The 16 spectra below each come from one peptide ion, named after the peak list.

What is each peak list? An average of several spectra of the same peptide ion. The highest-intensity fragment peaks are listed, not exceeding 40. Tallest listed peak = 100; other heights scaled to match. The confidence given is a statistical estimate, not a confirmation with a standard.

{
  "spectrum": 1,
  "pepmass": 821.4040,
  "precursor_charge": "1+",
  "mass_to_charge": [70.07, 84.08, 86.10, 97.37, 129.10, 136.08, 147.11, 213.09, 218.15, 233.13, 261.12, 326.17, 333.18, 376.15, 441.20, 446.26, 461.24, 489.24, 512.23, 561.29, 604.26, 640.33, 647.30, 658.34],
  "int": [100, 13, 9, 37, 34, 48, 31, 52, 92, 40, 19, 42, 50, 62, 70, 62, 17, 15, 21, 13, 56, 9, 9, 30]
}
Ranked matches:
1. YPDLDAK (almost certain, 99%)
Labelled peaks: 70.07 = immonium P, 84.08 = immonium K-NH3, 86.10 = immonium L/I, 129.10 = y1-H2O, 136.08 = immonium Y, 147.11 = y1, 213.09 = int. PD, 218.15 = y2, 233.13 = a2, 261.12 = b2, 326.17 = int. PDL, 333.18 = y3, 376.15 = b3, 441.20 = int. PDLD, 446.26 = y4, 461.24 = a4, 489.24 = b4, 512.23 = int. PDLDA, 561.29 = y5, 604.26 = b5, 640.33 = y6-H2O, 658.34 = y6

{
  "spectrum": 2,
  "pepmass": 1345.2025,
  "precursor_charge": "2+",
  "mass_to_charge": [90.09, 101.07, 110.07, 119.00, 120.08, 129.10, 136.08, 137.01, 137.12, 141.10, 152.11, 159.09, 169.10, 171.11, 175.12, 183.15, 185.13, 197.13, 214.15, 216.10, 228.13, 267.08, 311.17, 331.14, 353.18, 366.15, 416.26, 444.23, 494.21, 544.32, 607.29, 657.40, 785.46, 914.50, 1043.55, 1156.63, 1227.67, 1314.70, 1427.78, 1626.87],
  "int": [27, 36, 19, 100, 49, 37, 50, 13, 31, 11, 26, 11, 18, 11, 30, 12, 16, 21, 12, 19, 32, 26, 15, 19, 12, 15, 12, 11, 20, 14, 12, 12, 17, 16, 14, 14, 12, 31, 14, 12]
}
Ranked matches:
1. YCVQLSQIQAQISALEEQLQQIR (almost certain, 99%)
Labelled peaks: 101.07 = immonium Q, 136.08 = immonium Y, 175.12 = y1, 267.08 = b2, 331.14 = int. CVQ, 366.15 = b3, 416.26 = y3, 444.23 = int. CVQL, 494.21 = b4, 544.32 = y4, 607.29 = b5, 657.40 = y5, 785.46 = y6, 914.50 = y7, 1043.55 = y8, 1156.63 = y9, 1227.67 = y10, 1314.70 = y11, 1427.78 = y12, 1626.87 = y14

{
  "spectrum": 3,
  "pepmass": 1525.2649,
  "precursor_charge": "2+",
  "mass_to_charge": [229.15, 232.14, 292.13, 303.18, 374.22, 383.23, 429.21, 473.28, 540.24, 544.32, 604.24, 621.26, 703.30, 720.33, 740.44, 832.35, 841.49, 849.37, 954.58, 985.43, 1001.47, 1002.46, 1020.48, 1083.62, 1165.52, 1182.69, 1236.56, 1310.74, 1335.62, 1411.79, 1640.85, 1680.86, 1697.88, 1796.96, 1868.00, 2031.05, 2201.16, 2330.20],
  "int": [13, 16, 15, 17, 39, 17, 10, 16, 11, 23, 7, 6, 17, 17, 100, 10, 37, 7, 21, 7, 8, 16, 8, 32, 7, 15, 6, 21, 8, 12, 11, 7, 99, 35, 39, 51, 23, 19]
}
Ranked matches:
1. YQNTNVEGIYAVGDNTGAVELTPVAVAAGR (almost certain, 99%)
Labelled peaks: 232.14 = y2, 292.13 = b2, 303.18 = y3, 374.22 = y4, 429.21 = int. NTNV, 473.28 = y5, 544.32 = y6, 604.24 = b5-NH3, 621.26 = b5, 703.30 = b6-NH3, 720.33 = b6, 740.44 = y8, 832.35 = b7-NH3, 841.49 = y9, 849.37 = b7, 954.58 = y10, 1001.47 = b9-H2O, 1002.46 = b9-NH3, 1083.62 = y11, 1165.52 = b10-NH3, 1182.69 = y12, 1236.56 = b11-NH3, 1310.74 = y14, 1335.62 = b12-NH3, 1411.79 = y15, 1640.85 = y17, 1680.86 = y18-NH3, 1697.88 = y18, 1796.96 = y19, 1868.00 = y20, 2031.05 = y21, 2201.16 = y23, 2330.20 = y24

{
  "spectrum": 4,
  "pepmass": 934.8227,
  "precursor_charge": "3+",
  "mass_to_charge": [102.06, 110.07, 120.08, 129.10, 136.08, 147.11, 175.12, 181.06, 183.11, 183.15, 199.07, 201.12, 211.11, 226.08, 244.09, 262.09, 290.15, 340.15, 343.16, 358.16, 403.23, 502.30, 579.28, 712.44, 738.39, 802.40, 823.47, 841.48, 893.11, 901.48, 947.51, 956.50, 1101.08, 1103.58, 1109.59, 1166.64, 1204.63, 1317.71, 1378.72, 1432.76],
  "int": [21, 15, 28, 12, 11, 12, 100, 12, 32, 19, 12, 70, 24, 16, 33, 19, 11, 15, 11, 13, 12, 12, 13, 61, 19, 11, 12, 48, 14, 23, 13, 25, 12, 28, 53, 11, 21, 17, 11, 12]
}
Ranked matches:
1. EVENLPLNGIGLVDLTFDEPLVLDR and a sodium ion in place of a proton (+21.982 Da), position not fixed by the fragments (almost certain, 99%)
Labelled peaks: 102.06 = a1, 120.08 = immonium F, 175.12 = y1, 201.12 = a2, 211.11 = b2-H2O, 226.08 = int. EN-H2O, 244.09 = int. EN, 290.15 = y2, 340.15 = b3-H2O, 343.16 = int. VEN, 358.16 = b3, 403.23 = y3, 502.30 = y4, 712.44 = y6, 823.47 = y7-H2O, 841.48 = y7, 947.51 = y17 2+, 956.50 = y8, 1101.08 = y20-NH3 2+, 1103.58 = y9, 1109.59 = y20 2+, 1204.63 = y10, 1317.71 = y11

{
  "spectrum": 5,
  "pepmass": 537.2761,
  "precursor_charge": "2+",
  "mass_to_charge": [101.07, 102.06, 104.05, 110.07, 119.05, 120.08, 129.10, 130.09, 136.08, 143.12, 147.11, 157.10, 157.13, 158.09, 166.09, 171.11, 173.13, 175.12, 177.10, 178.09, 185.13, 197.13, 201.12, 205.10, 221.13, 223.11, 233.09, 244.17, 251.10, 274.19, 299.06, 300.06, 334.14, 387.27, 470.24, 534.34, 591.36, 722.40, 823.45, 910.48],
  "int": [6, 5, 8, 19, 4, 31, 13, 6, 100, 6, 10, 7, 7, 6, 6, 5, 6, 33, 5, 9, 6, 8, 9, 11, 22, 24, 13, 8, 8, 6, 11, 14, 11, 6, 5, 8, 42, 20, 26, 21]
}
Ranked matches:
1. YSTMGFLVR (almost certain, 99%)
Labelled peaks: 104.05 = immonium M, 120.08 = immonium F, 136.08 = immonium Y, 158.09 = y1-NH3, 175.12 = y1, 177.10 = int. GF-CO, 205.10 = int. GF, 223.11 = a2, 233.09 = b2-H2O, 251.10 = b2, 274.19 = y2, 334.14 = b3-H2O, 387.27 = y3, 534.34 = y4, 591.36 = y5, 722.40 = y6, 823.45 = y7, 910.48 = y8

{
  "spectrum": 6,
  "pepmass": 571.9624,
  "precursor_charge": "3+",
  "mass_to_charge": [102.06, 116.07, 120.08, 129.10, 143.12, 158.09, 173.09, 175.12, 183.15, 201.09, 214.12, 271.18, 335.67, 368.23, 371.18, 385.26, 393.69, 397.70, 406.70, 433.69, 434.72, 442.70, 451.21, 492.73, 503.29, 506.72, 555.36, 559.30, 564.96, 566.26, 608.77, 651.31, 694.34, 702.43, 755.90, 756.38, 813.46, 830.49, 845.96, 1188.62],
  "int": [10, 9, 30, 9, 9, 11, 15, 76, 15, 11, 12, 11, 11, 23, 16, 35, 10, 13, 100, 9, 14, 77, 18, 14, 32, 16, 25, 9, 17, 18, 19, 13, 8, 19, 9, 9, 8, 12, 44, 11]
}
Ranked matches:
1. GGVIFSVADQFGIPIR and a potassium ion in place of a proton (+37.956 Da), position not fixed by the fragments (highly likely, 90%)
Labelled peaks: 120.08 = immonium F, 158.09 = y1-NH3, 175.12 = y1, 214.12 = b3, 271.18 = y2-NH3, 368.23 = y3-NH3, 385.26 = y3, 555.36 = y5, 694.34 = y12 2+, 702.43 = y6, 813.46 = y7-NH3, 830.49 = y7

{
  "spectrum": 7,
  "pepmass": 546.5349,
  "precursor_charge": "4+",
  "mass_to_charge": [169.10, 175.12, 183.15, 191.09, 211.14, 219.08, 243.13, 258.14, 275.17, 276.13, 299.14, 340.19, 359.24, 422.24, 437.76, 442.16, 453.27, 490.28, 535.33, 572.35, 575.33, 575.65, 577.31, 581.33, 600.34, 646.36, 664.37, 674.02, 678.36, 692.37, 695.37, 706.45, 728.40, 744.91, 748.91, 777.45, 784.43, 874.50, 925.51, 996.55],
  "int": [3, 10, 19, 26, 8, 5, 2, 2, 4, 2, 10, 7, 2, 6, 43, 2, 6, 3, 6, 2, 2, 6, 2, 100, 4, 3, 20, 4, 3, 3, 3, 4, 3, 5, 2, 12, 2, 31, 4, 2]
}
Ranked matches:
1. YYDPRVWLRAGQTSMIAR (almost certain, 99%)
Labelled peaks: 175.12 = y1, 299.14 = a2, 359.24 = y3, 442.16 = b3, 490.28 = y4, 577.31 = y5, 581.33 = y15 3+, 674.02 = y17 3+, 678.36 = y6, 695.37 = y12 2+, 744.91 = y13 2+

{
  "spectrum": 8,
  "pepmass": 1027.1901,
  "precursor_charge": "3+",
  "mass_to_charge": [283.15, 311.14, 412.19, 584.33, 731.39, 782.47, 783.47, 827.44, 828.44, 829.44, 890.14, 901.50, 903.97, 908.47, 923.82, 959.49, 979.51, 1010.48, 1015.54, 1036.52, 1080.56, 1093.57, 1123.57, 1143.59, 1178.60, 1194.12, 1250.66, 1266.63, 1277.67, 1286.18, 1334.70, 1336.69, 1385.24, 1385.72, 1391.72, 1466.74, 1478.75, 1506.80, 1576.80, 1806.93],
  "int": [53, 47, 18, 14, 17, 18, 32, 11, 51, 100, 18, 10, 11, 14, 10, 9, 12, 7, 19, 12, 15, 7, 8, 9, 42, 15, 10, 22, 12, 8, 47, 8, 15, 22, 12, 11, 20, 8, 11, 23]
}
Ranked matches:
1. YFTPALTTIHQPKDSLGETAFNMLLDR (almost certain, 99%)
Labelled peaks: 283.15 = a2, 311.14 = b2, 412.19 = b3, 890.14 = y24 3+, 903.97 = y16 2+, 908.47 = y7, 923.82 = y25 3+, 959.49 = y17-NH3 2+, 979.51 = y8, 1036.52 = y18 2+, 1080.56 = y9, 1143.59 = y20 2+, 1194.12 = y21 2+, 1250.66 = y22 2+, 1266.63 = y11, 1277.67 = y23-NH3 2+, 1286.18 = y23 2+, 1334.70 = y24 2+, 1466.74 = y13, 1806.93 = y16

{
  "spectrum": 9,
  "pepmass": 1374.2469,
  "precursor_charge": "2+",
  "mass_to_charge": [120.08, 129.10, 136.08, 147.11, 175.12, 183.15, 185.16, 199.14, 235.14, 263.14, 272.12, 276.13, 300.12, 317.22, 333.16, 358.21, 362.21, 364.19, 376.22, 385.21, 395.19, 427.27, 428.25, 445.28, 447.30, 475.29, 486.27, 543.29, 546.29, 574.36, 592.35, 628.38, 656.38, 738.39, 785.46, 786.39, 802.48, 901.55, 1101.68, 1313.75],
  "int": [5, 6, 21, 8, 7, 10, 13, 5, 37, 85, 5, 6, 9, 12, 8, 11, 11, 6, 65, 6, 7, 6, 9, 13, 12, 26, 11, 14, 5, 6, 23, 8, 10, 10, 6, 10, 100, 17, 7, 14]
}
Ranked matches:
1. YVLVVTSTTGQGDLPDSIVPLFQGIK (highly likely, 90%)
Labelled peaks: 120.08 = immonium F, 129.10 = y1-H2O, 136.08 = immonium Y, 147.11 = y1, 199.14 = int. VV, 235.14 = a2, 263.14 = b2, 276.13 = int. FQ, 300.12 = int. PDS, 317.22 = y3, 333.16 = int. FQG, 358.21 = b3-H2O, 376.22 = b3, 427.27 = y4-H2O, 428.25 = y4-NH3, 445.28 = y4, 447.30 = a4, 475.29 = b4, 486.27 = int. PLFQ, 543.29 = int. PLFQG, 574.36 = b5, 592.35 = y5, 656.38 = int. PLFQGI, 785.46 = y7-NH3, 802.48 = y7, 901.55 = y8, 1101.68 = y10, 1313.75 = y12

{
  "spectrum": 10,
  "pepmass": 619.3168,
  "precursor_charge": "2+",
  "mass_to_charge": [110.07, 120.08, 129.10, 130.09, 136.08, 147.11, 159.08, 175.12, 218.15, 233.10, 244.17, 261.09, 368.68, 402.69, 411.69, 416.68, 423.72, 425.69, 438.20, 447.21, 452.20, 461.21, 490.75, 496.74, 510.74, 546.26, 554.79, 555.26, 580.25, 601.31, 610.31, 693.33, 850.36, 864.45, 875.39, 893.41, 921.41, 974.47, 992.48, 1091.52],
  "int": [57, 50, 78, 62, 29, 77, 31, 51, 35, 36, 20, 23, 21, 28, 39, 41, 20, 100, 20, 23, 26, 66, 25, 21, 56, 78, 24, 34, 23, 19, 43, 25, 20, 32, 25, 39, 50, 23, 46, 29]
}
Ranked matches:
1. EMLPVLEAVAK plus a potassium ion in place of a proton (+37.956 Da), site not determined (almost certain, 99%)
Labelled peaks: 129.10 = y1-H2O, 130.09 = y1-NH3, 147.11 = y1, 218.15 = y2, 233.10 = a2, 261.09 = b2, 423.72 = y8-H2O 2+, 554.79 = y10 2+, 555.26 = y5, 610.31 = prec-H2O 2+, 850.36 = b7, 864.45 = y8, 893.41 = a8, 921.41 = b8, 1091.52 = b10

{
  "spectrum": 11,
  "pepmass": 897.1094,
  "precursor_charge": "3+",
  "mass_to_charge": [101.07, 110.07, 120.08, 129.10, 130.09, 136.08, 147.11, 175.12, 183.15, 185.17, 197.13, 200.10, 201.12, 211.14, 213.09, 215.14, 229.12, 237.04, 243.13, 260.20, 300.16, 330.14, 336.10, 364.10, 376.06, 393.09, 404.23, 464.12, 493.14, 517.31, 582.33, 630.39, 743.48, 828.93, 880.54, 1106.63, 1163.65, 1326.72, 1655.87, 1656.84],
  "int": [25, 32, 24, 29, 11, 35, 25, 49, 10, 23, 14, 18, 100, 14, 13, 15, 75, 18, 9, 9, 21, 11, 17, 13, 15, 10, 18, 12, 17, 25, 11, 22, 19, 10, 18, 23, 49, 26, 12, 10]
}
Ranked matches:
1. DLAQC[Hex]VEISNQYGPEHLIIQTR (almost certain, 99%)
Labelled peaks: 101.07 = immonium Q, 110.07 = immonium H, 136.08 = immonium Y, 175.12 = y1, 200.10 = int. AQ, 201.12 = a2, 215.14 = int. EI-CO, 229.12 = b2, 243.13 = int. EI, 300.16 = b3, 330.14 = int. SNQ, 404.23 = y3, 517.31 = y4, 582.33 = y10 2+, 630.39 = y5, 743.48 = y6, 880.54 = y7, 1106.63 = y9, 1163.65 = y10, 1326.72 = y11

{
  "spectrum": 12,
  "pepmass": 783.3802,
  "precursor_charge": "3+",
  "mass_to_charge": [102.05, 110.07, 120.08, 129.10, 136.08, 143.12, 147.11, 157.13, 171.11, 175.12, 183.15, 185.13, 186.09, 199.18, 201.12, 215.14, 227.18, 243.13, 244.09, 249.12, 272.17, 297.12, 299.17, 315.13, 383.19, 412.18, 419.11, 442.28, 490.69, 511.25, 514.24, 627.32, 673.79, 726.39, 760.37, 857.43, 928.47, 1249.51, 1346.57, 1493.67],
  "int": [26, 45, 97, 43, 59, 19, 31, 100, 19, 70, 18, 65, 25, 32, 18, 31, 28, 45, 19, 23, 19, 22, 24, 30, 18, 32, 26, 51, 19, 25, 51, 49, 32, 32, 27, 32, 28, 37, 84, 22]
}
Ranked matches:
1. ALENALLEFPGC[Hex]AMVISHDR (highly likely, 90%)
Labelled peaks: 102.05 = immonium E, 110.07 = immonium H, 120.08 = immonium F, 157.13 = a2, 175.12 = y1, 185.13 = b2, 297.12 = int. ENA-H2O, 299.17 = int. NAL, 315.13 = int. ENA, 514.24 = y4, 627.32 = y5, 726.39 = y6, 857.43 = y7, 928.47 = y8

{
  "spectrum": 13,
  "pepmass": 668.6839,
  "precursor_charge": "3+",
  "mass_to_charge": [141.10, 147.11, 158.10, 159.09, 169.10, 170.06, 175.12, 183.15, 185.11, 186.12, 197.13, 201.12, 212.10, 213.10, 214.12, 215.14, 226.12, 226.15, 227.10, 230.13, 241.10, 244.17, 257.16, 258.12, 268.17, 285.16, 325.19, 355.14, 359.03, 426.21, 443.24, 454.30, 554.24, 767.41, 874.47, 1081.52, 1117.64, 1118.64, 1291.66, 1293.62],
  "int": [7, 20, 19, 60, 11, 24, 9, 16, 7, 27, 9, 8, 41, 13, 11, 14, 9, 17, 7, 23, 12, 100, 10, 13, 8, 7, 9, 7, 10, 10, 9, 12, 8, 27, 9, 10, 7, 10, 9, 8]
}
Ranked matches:
1. WAGGVPSTMHIQDGLPIPK (highly likely, 90%)
Labelled peaks: 147.11 = y1, 159.09 = immonium W, 197.13 = int. VP, 214.12 = int. GGV, 226.15 = y2-H2O, 230.13 = a2, 244.17 = y2, 258.12 = b2, 268.17 = int. GLP, 285.16 = int. AGGV, 454.30 = y4, 554.24 = int. PSTMH, 767.41 = y14 2+, 1117.64 = y10

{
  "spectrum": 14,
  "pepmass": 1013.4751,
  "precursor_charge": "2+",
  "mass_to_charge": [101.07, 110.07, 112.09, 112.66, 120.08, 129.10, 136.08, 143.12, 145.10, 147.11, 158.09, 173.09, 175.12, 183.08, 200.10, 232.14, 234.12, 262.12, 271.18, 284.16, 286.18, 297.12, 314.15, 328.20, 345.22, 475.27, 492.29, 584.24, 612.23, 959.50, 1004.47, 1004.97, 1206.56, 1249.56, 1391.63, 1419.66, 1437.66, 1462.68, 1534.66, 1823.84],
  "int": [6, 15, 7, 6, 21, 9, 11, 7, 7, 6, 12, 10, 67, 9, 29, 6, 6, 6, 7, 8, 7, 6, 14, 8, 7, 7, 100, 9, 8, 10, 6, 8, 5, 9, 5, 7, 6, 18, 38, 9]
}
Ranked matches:
1. AQNFEAVAQYQFDFGLR with a sodium ion in place of a proton (+21.982 Da); the site is not settled (highly likely, 90%)
Labelled peaks: 101.07 = immonium Q, 112.09 = immonium R-NH3, 120.08 = immonium F, 136.08 = immonium Y, 158.09 = y1-NH3, 175.12 = y1, 183.08 = b2-NH3, 200.10 = b2, 234.12 = int. NF-CO, 262.12 = int. NF, 271.18 = y2-NH3, 297.12 = b3-NH3, 314.15 = b3, 328.20 = y3-NH3, 345.22 = y3, 475.27 = y4-NH3, 492.29 = y4, 584.24 = a5, 612.23 = b5, 1004.47 = prec-H2O 2+, 1004.97 = prec-NH3 2+, 1534.66 = b13

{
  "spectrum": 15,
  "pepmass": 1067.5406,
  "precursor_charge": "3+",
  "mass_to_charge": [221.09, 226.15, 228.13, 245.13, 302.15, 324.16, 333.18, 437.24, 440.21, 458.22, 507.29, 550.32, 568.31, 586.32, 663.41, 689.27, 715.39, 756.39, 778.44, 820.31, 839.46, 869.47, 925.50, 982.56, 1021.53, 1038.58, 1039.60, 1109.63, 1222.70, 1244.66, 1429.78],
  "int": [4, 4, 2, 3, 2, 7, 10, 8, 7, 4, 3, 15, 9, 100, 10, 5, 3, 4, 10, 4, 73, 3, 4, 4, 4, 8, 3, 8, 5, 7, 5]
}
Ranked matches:
1. YGVPPELIIDFLALMGDSSDN[Deamidated]IPGVPGVGEK (highly likely, 90%)
Labelled peaks: 221.09 = b2, 245.13 = int. LM, 302.15 = b3-H2O, 324.16 = int. PPE, 333.18 = y3, 437.24 = int. PPEL, 440.21 = int. PGVGE, 507.29 = int. PGVPGV, 550.32 = int. PPELI, 568.31 = y6-H2O, 586.32 = y6, 663.41 = int. PPELII, 756.39 = b7, 839.46 = y9, 869.47 = b8, 982.56 = b9, 1244.66 = b11

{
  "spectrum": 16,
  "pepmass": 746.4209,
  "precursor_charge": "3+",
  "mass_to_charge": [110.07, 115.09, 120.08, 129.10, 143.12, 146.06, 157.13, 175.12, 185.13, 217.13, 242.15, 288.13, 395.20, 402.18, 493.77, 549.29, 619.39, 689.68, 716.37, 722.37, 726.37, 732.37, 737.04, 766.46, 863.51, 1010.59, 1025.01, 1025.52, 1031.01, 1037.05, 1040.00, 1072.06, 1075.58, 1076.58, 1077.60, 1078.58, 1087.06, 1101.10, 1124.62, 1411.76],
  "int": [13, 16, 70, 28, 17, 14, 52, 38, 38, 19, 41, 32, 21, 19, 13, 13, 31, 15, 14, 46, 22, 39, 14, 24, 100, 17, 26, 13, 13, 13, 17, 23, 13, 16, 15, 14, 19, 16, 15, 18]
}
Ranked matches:
1. ALGVTTGILPW[Trp->Kynurenin]NFPFFLIAR (highly likely, 90%)
Labelled peaks: 120.08 = immonium F, 157.13 = a2, 175.12 = y1, 185.13 = b2, 242.15 = b3, 288.13 = int. PW[Trp->Kynurenin], 402.18 = int. PW[Trp->Kynurenin]N, 619.39 = y5, 766.46 = y6, 863.51 = y7, 1010.59 = y8, 1124.62 = y9, 1411.76 = y11

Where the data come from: Sampled organism(s): Escherichia coli. MS2 fragmentation method: HCD.